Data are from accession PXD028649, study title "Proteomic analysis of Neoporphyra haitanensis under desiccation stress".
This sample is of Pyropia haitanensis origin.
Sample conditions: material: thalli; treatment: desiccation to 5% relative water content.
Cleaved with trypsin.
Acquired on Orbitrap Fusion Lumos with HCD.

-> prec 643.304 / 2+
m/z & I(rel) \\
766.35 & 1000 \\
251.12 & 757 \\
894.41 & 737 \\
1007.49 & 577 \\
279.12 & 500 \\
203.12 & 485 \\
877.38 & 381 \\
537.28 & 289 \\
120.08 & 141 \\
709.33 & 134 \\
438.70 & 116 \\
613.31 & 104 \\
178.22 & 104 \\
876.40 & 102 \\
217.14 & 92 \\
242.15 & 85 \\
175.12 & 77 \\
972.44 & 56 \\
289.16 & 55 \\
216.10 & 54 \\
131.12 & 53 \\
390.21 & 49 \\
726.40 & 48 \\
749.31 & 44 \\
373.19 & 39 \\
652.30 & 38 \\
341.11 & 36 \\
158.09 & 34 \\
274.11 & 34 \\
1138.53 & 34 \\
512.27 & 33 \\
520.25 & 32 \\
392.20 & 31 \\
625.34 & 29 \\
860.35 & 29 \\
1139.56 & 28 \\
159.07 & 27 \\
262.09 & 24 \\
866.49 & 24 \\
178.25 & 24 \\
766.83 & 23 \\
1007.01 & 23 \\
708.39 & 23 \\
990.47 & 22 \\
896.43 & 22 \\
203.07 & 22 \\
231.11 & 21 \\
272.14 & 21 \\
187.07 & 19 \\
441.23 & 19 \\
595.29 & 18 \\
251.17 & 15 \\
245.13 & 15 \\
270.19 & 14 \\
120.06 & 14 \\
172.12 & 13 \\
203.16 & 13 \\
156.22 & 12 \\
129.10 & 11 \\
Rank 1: FMIQGGDFTNR
Probability correct: 99%
Modified residues: none
Calculated mass: 1284.5921 Da
Explained intensity: 78%
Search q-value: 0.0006
Stretches of unproven order: none
Fragment ions: 120.08 [F immonium], 158.09 [y1-17], 175.12 [y1], 216.10 [TN internal], 217.14 [MI-28 internal], 242.15 [IQ internal], 245.13 [MI internal], 251.12 [a2], 272.14 [y2-17], 279.12 [b2], 289.16 [y2], 373.19 [y3-17], 390.21 [y3], 392.20 [b3], 438.70 [y8-18^2], 537.28 [y4], 652.30 [y5], 709.33 [y6], 766.35 [y7], 876.40 [y8-18], 877.38 [y8-17], 894.41 [y8], 990.47 [y9-17], 1007.49 [y9], 1138.53 [y10]